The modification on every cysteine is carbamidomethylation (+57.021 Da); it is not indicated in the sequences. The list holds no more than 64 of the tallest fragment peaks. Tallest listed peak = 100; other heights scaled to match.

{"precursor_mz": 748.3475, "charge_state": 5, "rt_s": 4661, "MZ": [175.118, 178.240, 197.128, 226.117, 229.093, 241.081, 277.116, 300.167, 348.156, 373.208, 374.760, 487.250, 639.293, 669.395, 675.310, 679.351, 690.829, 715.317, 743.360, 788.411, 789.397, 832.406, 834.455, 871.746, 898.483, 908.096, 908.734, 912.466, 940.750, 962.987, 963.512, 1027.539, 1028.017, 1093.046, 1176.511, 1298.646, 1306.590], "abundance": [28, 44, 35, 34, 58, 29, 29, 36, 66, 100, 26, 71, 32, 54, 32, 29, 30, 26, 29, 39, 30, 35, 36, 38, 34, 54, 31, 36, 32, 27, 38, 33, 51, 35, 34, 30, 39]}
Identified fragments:
mz,ion
373.21,y3
669.40,y6
898.48,y15²⁺
962.99,y16²⁺
1027.54,y17²⁺
229.09,b3
675.31,b7
348.16,internal FEA
Interpretation: GGNVFEALIQDDS[Phospho]EEEEEEEENRVLKPAKPEK (0.60)
Measured neutral mass: 3736.701 Da

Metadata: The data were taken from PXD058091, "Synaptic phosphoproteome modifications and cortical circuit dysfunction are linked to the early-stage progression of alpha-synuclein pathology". Organism: Mus musculus. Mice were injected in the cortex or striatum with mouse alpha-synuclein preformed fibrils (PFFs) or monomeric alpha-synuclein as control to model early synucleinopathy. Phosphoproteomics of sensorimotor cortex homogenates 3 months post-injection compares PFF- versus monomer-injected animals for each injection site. Conditions of this sample: strain: C57; material: sensorimotor cortex homogenate; treatment: alpha-synuclein preformed fibrils; time: 3 months post-injection; extract: phosphopeptide enrichment (PolyMAC). Protease used: trypsin. Instrument = Orbitrap Fusion Lumos; fragmentation = HCD.